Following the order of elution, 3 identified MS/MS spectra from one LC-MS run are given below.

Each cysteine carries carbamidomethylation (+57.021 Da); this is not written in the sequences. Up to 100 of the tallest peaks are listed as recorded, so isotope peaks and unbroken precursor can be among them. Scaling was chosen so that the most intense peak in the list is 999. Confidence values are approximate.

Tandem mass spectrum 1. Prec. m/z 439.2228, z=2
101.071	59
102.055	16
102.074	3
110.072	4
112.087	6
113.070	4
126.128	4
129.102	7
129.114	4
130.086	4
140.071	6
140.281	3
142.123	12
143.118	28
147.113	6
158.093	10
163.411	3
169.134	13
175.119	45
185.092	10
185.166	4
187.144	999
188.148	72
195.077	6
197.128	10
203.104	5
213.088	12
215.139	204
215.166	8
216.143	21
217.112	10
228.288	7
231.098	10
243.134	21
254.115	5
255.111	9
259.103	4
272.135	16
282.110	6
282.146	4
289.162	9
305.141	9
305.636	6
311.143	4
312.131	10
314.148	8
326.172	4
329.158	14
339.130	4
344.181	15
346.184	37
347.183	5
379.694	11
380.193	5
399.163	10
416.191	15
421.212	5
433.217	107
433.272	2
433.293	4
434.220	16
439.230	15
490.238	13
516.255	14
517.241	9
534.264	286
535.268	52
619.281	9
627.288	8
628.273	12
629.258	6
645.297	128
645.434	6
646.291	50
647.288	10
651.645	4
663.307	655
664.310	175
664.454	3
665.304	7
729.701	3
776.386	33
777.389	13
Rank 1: TLETSGNR (confidence 95%)
Modifications: none; Calculated mass: 876.4301 Da; Intensity explained: 88%; Bonds covered: 7 of 7; Observed mass: 876.431 Da
Identified fragments:
imm. E 102.055
imm. R-17 112.087
imm. R 129.114
y1-17 158.093
y1 175.119
a2 187.144
a2 isotope 188.148
b2-18 197.128
ET-28 internal 203.104
ET-18 internal 213.088
b2 215.139
b2 isotope 216.143
y4^2+ 217.112
ET internal 231.098
LE internal 243.134
SGN internal 259.103
y2-17 272.135
y2 289.162
b3-18 326.172
y3-17 329.158
b3 344.181
y3 346.184
y7-18^2+ 379.694
y7-18^2+ isotope 380.193
y4-17 416.191
y4 433.217
y4 isotope 434.220
y5-18 516.255
y5-17 517.241
y5 534.264
y5 isotope 535.268
y6-18 645.297
y6 663.307
y6 isotope 664.310
y7 776.386
y7 isotope 777.389

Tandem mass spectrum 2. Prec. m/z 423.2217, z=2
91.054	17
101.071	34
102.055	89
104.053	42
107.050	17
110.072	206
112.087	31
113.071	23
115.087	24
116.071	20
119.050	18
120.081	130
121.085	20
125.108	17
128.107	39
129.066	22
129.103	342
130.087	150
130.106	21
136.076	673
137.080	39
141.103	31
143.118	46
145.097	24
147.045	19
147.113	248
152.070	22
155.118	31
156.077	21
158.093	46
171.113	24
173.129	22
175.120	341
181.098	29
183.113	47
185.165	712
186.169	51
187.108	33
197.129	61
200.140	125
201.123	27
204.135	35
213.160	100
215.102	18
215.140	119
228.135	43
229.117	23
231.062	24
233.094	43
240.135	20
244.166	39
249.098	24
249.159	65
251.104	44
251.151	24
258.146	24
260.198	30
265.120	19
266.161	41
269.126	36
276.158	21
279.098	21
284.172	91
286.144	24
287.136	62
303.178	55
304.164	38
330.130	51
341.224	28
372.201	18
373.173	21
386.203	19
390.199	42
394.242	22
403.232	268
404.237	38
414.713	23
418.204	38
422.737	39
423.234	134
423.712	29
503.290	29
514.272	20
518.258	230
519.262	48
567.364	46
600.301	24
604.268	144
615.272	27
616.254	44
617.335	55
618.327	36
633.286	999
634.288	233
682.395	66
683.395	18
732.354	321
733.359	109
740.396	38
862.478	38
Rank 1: LVDDVER (confidence 98%)
Modifications: none; Calculated mass: 844.4290 Da; Intensity explained: 48%; Bonds covered: 6 of 6; Observed mass: 844.429 Da
Identified fragments:
imm. E 102.055
imm. R-17 112.087
y1-17 158.093
y1 175.120
a2 185.165
a2 isotope 186.169
VD-28 internal 187.108
VE-28 internal 201.123
b2 213.160
VD internal 215.102
VE internal 229.117
DD internal 231.062
y2-17 287.136
y2 304.164
VDD internal 330.130
y3-17 386.203
y3 403.232
y3 isotope 404.237
prec-17^2+ 414.713
y4 518.258
y4 isotope 519.262
y5-18 615.272
y5-17 616.254
y5 633.286
y5 isotope 634.288
y6 732.354
y6 isotope 733.359

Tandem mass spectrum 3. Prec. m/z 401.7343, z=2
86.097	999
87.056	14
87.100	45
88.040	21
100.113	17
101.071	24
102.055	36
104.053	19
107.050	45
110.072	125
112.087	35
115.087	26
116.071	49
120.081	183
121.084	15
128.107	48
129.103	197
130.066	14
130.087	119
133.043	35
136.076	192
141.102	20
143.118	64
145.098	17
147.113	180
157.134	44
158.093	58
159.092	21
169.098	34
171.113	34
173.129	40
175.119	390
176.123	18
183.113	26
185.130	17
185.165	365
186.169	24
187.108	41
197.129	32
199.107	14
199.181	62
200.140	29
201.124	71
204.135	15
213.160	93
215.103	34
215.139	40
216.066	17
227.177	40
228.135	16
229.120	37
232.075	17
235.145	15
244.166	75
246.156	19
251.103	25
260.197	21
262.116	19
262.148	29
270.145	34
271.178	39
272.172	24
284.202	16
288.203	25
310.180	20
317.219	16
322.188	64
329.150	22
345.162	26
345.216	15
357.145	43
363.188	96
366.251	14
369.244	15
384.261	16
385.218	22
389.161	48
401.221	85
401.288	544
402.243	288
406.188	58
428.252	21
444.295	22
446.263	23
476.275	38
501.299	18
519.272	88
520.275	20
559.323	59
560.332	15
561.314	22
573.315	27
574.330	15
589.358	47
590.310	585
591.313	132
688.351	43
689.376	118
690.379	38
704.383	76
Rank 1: LVALCAR (confidence 95%)
Modifications: only the fixed ones; Calculated mass: 801.4531 Da; Intensity explained: 46%; Bonds covered: 6 of 6; Observed mass: 801.454 Da
Identified fragments:
imm. L/I 86.097
imm. L/I isotope 87.100
imm. R-17 112.087
imm. C(cam) 133.043
VA-28 internal 143.118
AL-28 internal 157.134
y1-17 158.093
VA internal 171.113
y1 175.119
y1 isotope 176.123
AL internal 185.130
a2 185.165
a2 isotope 186.169
b2 213.160
CA internal 232.075
y2 246.156
ALC internal 345.162
y3-17 389.161
y3 406.188
y4 519.272
y4 isotope 520.275
y5 590.310
y5 isotope 591.313
y6 689.376
y6 isotope 690.379

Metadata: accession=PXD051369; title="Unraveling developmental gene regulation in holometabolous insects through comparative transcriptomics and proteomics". The sample comes from Bombyx mori. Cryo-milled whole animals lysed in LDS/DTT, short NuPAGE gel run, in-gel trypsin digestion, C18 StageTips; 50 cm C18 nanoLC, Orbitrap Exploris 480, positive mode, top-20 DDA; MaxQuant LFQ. The sample: material: whole animal; time: pupa, day 3 post-pupation; stage: pupa. For digestion, trypsin was used. Setup: Orbitrap Exploris 480, HCD.